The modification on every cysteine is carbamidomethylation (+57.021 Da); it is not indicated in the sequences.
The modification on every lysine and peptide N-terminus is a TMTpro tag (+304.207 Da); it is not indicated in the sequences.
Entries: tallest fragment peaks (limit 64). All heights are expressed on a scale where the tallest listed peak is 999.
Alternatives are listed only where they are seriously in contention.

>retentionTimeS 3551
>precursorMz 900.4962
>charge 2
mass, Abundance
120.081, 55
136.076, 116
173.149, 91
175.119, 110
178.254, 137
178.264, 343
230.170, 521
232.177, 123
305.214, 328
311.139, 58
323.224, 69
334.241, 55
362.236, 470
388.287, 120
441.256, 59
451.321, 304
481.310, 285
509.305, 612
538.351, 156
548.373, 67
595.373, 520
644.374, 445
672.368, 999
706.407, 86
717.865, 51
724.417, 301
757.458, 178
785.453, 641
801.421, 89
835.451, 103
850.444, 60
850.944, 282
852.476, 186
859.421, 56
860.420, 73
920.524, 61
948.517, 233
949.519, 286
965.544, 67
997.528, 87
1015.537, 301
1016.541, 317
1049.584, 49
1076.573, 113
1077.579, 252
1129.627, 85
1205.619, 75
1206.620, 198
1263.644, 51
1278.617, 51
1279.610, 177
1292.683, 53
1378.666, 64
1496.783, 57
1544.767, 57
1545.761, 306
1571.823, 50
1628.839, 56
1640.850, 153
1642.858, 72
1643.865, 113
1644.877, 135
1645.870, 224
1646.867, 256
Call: GFYIYQEGSK
Probability correct: 0.99
Other contenders: nothing close
Modified residues: only the fixed ones
Matched intensity: 58%
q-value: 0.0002
Source protein: Trifunctional enzyme subunit alpha, mitochondrial (Hadha, Q8BMS1)
Residues: 635-644
Protein's organism: Mus musculus
Precursor neutral mass: 1798.978 Da
Order not fixed by the main ion series: none
Interpreted peaks:
120.081  imm F
136.076  imm Y
305.214  cleaved tag
311.139  int(FY)
334.241  a1
362.236  b1
451.321  y1
481.310  a2
509.305  b2
538.351  y2
595.373  y3
644.374  a3
672.368  b3
706.407  y4-H2O
724.417  y4
757.458  a4
785.453  b4
835.451  y5-NH3
852.476  y5
920.524  a5
948.517  b5
997.528  y6-H2O
1015.537  y6
1016.541  y6 13C
1076.573  b6
1205.619  b7

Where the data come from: Taxonomy: Mus musculus. The sample: material: heart. The protein sample was treated with trypsin for digestion. Fragment spectra were generated by HCD and measured on Orbitrap Fusion Lumos.